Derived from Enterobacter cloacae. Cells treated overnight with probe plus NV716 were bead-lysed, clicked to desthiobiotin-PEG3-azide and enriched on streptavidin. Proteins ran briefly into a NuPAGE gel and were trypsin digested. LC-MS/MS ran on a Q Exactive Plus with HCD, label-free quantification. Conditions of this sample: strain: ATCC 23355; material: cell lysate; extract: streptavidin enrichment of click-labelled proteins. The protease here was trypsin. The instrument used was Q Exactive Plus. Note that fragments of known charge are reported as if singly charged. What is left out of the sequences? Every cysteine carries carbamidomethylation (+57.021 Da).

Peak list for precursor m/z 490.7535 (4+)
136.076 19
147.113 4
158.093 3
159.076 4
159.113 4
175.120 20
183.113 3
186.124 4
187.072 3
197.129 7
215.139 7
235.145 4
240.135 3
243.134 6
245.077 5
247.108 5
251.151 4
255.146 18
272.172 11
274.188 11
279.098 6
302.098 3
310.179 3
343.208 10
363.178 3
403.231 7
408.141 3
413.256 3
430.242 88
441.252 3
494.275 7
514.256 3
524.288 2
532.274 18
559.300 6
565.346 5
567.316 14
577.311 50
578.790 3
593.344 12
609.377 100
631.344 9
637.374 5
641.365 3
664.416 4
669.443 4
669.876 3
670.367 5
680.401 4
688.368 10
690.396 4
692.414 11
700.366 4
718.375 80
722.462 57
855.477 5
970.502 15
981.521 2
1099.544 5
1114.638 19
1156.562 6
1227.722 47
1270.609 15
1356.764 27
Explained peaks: y1 +R (175.120), y2 +P (272.172), y3 +A (343.208), y4 +S (430.242), y5 +F (577.311), y6 +L (690.396), b4 (494.275), b5 +V (593.344), b6 +V (692.414), b7 +Y (855.477), b8 +D (970.502), b9 +E (1099.544), b10 +G (1156.562), b10^2 (578.790), b11 +N (1270.609), y1-17 (158.093), y2-17 (255.146), y5-18 (559.300), b3-18 (363.178), a5 (565.346), a6 (664.416), internal-DEG (302.098), internal-YDE (408.141), imm Y (136.076)
Interpretation: DKHLVVYDEGNLFSAPR
P(correct): 0.99
Calculated monoisotopic mass: 1958.9850 Da
Error: -0.1 ppm
Matched intensity: 39%
Bond coverage: 13 of 16
Stretches of unproven order: D1-L4